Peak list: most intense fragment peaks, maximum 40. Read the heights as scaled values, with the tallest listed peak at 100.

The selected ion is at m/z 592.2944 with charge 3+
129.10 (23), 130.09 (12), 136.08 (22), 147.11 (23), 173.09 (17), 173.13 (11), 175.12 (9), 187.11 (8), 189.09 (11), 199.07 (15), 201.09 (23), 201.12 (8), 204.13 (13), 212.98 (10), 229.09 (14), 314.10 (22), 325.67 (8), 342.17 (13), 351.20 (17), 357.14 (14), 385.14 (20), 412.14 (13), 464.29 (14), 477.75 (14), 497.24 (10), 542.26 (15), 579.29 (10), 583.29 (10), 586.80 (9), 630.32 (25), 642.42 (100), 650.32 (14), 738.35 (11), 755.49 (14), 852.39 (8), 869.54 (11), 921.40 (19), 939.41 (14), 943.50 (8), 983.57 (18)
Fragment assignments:
- y1-H2O, 129.10
- y1-NH3, 130.09
- y1, 147.11
- y2-NH3, 187.11
- a2, 189.09
- b2-H2O, 199.07
- y2, 204.13
- b3-H2O, 314.10
- y3, 351.20
- b4-H2O, 385.14
- y4, 464.29
- y10++, 586.80
- y11++, 630.32
- y8, 943.50
What it could be:
* ESDAISTQDQHVLFGK, probability 0.90
Modifications: none | Precursor mass error: +4.5 ppm | Explained intensity: 34% | Cleavages seen: 7 of 15 | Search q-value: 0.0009 | Observed mass: 1773.861 Da | Order taken from the database: E1-I5, T7-Q8, D9-V12

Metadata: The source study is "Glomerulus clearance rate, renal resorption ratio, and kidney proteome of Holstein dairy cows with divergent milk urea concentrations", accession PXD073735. This one is from Bos taurus. Recorded for this sample: strain: German Holstein; material: kidney cortex and medulla; medium: total mixed ration, 15% crude protein. The enzyme used for digestion was trypsin. Instrument | Q Exactive HF.